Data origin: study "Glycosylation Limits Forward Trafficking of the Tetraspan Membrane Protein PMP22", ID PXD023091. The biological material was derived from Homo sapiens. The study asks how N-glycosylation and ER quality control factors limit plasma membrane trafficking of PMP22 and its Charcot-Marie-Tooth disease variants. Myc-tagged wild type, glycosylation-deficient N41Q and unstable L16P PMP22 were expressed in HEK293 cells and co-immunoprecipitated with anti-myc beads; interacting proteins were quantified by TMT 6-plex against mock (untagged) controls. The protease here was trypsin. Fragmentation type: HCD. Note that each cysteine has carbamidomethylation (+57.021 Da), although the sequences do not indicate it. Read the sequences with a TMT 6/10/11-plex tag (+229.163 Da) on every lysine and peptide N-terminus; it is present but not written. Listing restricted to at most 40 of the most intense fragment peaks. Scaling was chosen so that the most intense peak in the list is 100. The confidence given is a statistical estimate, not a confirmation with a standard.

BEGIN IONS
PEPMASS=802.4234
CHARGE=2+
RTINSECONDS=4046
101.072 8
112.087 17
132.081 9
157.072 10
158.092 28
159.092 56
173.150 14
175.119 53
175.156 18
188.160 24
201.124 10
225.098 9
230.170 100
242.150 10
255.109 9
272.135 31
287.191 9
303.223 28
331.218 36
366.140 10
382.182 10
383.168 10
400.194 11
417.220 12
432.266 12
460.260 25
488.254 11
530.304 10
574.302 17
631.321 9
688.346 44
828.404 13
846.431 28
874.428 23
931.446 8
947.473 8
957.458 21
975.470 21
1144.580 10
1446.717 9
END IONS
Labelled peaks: {"175.12": "y1 +R", "417.22": "y3 +QN", "530.30": "y4 +I", "1144.58": "y10", "331.22": "b1 +T", "460.26": "b2 +E", "574.30": "b3 +N", "631.32": "b4 +G", "688.35": "b5 +G", "874.43": "b6 +W", "975.47": "b7 +T", "158.09": "y1-17", "272.14": "y2-17", "400.19": "y3-17", "957.46": "b7-18", "303.22": "a1", "432.27": "a2", "846.43": "a6", "947.47": "a7", "201.12": "int. TV", "242.15": "int. IQ", "101.07": "imm Q", "112.09": "imm R-17", "159.09": "imm W", "230.17": "cleaved tag"}
Suggested sequence: TENGGWTVIQNR
Match confidence: 99%
Modifications: only the fixed ones
Theoretical neutral mass: 1602.8317 Da
Error: +0.3 ppm
Bond coverage: 10 of 11
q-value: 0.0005
Protein's organism: Homo sapiens
Termini: one end was not made by the enzyme
Order not shown by the fragments: Q10-N11